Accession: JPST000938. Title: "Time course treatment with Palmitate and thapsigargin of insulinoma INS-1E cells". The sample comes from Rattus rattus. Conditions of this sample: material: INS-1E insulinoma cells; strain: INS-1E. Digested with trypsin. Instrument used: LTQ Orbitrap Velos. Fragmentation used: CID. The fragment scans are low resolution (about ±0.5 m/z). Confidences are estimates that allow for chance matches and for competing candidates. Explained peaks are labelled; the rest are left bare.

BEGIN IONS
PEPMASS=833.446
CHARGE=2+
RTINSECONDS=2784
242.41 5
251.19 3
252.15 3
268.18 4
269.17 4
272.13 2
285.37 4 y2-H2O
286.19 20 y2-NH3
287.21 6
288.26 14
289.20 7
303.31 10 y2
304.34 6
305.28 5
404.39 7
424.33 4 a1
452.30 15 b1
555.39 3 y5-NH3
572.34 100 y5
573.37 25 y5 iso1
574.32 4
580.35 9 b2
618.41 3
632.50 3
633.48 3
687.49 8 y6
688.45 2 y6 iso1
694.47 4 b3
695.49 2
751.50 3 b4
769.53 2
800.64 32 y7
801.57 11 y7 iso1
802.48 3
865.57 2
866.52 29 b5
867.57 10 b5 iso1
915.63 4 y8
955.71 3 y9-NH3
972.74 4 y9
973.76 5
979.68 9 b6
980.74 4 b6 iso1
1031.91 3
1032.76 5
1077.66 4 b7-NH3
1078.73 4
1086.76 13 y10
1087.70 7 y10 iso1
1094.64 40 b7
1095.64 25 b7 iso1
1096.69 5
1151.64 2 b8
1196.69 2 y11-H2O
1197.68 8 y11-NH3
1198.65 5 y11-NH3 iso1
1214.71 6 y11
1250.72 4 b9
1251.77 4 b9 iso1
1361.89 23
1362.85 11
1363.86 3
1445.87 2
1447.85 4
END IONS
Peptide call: [+304.2054]-FQNGDIDGVLQR (confidence 99%)
Calculated monoisotopic mass: 1664.8789 Da | Bonds covered: 10 of 11 | Precursor neutral mass: 1664.877 Da